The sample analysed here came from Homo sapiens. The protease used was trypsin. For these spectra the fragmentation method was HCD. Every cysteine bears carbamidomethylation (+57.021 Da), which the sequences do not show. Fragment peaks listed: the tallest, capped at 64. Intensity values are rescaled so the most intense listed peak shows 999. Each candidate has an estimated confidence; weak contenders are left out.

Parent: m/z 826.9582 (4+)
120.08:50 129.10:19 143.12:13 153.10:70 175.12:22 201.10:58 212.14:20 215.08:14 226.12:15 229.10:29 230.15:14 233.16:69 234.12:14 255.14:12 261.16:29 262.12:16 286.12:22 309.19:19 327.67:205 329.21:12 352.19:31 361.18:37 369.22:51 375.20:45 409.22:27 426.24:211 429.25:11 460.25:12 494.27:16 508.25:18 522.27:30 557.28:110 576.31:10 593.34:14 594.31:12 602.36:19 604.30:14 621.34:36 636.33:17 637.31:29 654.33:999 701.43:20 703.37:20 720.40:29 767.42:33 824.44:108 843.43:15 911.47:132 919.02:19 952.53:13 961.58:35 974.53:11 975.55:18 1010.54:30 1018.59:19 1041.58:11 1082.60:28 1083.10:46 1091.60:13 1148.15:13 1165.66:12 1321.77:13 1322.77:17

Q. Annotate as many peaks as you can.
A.
120.08: immonium F
175.12: y1
201.10: internal PM-CO
212.14: internal TK-H2O
229.10: internal PM
230.15: internal TK
233.16: a2
234.12: internal NF-CO
255.14: y2-NH3
261.16: b2
262.12: internal NF
286.12: internal PMG
327.67: y6++
352.19: y3-NH3
361.18: internal NFV
369.22: y3
375.20: b3
409.22: y4-NH3
426.24: y4
460.25: internal NFVV
494.27: a4
522.27: b4
557.28: y5
593.34: a5
621.34: b5
637.31: y6-NH3
654.33: y6
703.37: b6-NH3
720.40: b6
767.42: y7
824.44: y8
911.47: y9
919.02: b17++
961.58: b8
975.55: b18++
1010.54: y10
1082.60: b20-H2O++
1083.10: b20-H2O++ isotope
1091.60: b20++
1148.15: b21++
1165.66: b10

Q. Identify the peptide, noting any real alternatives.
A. {"FINFVVKLGFGVSQTKAIMTLVSGIPMGPPR": "99%"}

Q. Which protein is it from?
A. N-acetylneuraminate lyase (NPL, Q9BXD5), residues 252 to 282.

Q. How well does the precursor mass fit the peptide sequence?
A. m/z calculated: 826.9633. Resulting error: -6.1 ppm.

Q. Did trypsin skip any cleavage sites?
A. Uncut after K7 and K16; total 2.